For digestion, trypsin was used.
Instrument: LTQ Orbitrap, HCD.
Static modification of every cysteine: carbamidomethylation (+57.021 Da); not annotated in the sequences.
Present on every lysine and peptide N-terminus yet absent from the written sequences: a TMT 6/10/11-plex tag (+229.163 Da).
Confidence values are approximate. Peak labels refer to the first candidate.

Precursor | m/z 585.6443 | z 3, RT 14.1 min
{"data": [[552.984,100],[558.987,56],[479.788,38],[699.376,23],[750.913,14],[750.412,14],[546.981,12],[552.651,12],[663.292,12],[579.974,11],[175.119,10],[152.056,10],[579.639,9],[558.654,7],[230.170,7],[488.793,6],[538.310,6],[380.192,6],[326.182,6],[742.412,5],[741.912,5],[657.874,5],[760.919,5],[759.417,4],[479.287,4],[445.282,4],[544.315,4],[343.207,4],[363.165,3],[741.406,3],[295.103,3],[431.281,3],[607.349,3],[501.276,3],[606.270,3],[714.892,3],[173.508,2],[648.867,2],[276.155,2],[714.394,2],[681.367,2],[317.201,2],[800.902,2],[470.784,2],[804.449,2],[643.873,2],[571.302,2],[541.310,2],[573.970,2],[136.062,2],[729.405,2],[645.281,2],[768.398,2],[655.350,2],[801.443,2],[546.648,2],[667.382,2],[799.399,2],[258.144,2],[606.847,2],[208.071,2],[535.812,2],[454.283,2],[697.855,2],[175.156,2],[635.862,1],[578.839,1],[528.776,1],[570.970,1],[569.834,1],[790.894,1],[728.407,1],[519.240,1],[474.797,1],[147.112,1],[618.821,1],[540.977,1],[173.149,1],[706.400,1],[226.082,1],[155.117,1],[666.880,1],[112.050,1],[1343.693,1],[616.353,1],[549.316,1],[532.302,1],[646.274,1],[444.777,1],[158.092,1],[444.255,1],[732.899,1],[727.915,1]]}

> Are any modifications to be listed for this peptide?
Yes, record phosphorylation on S5.

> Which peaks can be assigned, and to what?
y(1) +R = 175.119, y(3) +PA = 343.207, y(4) +T = 444.255, y(5) +G = 501.276, y(7) +PT = 699.376, b(1) +S = 317.201, b(4)^2+ +QSK = 445.282, b(5)^2+ +S(+79.97) = 528.776, y(1)-17 = 158.092, y(3)-17 = 326.182, y(7)-18 = 681.367, y(8)-98 = 768.398, y(10)-98^2+ = 606.847, b(5)-98^2+ = 479.788, b(7)-98^2+ = 578.839, b(7)-18^2+ = 618.821, b(8)-98^2+ = 607.349, b(9)-98^2+ = 657.874, b(9)-18^2+ = 697.855, b(10)-98^2+ = 706.400, b(11)-98^2+ = 741.912, precursor-98^3+ = 552.984, precursor-18^3+ = 579.639, intact tag = 230.170, precursor-18^3+ isotope = 579.974, b(11)-98^2+ isotope = 742.412

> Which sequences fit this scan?
SQSKS(+79.97)PTGTPAR
Confidence in the match: almost certain, 98%

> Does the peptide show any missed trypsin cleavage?
Cleavage did not occur after K4; the total is 1.

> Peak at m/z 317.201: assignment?
That's b(1) at m/z 317.201, in other words the first residue (S), charge 1+.

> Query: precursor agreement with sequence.
The m/z should be 585.6449 in theory, so the error is -1.1 ppm.

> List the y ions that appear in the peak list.
y1, y3, y4, y5 and y7.